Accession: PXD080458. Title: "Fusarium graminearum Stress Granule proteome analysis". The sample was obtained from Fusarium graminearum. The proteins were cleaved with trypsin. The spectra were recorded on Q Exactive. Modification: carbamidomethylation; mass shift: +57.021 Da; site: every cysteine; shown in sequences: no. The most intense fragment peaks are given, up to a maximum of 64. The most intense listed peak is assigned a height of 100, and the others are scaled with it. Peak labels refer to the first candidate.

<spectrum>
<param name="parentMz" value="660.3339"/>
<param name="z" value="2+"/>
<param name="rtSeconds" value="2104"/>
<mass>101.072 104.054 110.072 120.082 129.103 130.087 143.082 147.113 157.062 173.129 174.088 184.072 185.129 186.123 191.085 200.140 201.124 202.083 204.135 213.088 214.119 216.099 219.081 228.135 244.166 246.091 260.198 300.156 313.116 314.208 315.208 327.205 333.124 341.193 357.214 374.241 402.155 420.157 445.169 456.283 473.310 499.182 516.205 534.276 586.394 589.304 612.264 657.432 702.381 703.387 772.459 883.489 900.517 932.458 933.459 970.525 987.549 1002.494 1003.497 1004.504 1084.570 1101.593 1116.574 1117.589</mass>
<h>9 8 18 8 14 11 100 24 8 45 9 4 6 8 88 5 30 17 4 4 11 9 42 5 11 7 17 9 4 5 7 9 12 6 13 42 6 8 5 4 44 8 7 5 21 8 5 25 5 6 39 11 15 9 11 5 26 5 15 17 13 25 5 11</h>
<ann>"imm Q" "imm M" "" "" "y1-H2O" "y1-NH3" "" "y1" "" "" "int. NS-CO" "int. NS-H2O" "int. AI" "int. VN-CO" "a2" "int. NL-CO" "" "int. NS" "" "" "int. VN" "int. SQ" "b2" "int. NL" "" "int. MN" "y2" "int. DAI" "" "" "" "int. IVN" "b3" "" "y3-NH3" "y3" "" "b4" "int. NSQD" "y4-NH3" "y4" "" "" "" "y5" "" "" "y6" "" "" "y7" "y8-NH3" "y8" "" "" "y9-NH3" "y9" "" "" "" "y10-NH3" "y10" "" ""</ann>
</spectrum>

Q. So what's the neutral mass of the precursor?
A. Neutral mass: 1318.653 Da; formula: (m/z − 1.00728) × 2.

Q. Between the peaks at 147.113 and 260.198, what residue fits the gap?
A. Difference 113.085, in line with leucine or isoleucine (L/I) (residue mass 113.084).

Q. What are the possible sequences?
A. SMNSQDAIVNLK
Conf.: confident